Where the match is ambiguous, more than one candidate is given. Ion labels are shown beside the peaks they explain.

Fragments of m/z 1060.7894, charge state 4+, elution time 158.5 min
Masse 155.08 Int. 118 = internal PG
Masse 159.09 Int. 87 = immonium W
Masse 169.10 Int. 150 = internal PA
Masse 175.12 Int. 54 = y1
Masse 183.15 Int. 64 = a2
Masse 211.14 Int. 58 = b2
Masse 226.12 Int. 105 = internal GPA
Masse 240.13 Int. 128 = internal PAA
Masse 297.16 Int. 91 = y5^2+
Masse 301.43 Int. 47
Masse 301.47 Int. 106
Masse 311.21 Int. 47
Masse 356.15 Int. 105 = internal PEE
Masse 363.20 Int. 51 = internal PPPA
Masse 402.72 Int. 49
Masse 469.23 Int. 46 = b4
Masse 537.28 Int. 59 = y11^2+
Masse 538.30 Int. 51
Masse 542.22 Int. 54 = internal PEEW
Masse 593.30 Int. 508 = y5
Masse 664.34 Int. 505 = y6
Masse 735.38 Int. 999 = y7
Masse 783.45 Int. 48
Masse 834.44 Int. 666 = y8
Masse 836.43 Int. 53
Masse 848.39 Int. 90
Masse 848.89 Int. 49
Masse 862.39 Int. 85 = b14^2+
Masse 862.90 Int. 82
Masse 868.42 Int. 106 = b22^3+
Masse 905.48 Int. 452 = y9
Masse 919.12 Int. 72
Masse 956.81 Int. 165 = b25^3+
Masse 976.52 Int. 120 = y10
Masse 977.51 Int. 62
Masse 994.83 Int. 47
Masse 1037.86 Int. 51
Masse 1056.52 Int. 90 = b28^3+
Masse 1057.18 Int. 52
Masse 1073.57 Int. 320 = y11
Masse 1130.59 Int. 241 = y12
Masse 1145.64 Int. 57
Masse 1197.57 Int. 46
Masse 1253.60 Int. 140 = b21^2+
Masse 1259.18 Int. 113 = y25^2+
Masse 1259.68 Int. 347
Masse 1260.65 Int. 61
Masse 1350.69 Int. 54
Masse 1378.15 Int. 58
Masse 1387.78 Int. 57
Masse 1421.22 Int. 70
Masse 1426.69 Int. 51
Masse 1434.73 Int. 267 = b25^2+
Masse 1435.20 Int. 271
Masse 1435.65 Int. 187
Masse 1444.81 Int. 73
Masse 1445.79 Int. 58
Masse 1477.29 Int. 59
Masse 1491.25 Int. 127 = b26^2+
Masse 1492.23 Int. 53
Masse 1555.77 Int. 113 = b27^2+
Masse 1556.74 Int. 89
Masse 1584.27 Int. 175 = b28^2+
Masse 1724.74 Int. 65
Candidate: LPEEWSQWLSHSGWPGYVRPLPPPAIEGPAAVAAPAYSR
Conf.: strong
Mods: none | Chemical formula: C199H287N51O53 | Calculated mass: 4239.1330 Da | Bond coverage: 16 of 38 | Residues the ladder does not order: L1-P2, W5-W14, P15-L21, P23-A25, P35-S38

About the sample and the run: The origin of the sample is Sus scrofa domesticus. enzyme=trypsin. Instrument and fragmentation method: Q Exactive HF, HCD.